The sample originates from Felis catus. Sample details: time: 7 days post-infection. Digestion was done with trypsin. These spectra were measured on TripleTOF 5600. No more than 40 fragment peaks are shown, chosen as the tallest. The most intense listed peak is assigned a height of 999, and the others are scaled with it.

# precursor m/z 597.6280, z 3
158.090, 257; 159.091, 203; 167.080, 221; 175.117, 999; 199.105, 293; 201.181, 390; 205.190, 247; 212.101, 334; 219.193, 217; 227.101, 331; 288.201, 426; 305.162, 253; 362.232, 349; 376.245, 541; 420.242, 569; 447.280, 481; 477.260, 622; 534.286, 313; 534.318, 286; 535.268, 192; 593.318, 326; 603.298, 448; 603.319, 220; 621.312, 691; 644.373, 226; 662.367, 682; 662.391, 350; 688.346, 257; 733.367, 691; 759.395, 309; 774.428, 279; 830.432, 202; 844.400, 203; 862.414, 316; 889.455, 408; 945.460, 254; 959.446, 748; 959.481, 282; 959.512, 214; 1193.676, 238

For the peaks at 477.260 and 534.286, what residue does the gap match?
Delta = 57.026; match: glycine (G) (residue mass 57.021).

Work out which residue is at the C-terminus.
Arginine [R].

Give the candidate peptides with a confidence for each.
(itraq8)-GDGSPNPEYTFFR (prob. 99%)

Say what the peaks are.
175.117 is y1 | 733.367 is y5 | 862.414 is y6 | 959.446 is y7 | 362.232 is b1 | 477.260 is b2 | 534.286 is b3 | 621.312 is b4 | 158.090 is y1-NH3 | 305.162 is y2-NH3 | 844.400 is y6-H2O | 603.298 is b4-H2O | 593.318 is a4

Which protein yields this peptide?
Ig-like domain-containing protein (BCAM, A0ABI7Y6U1), residues 286 to 298.

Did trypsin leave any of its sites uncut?
No, none.

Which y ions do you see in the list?
y1, y5, y6 and y7.

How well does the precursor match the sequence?
theoretical_mz=597.6265; error=+2.4 ppm.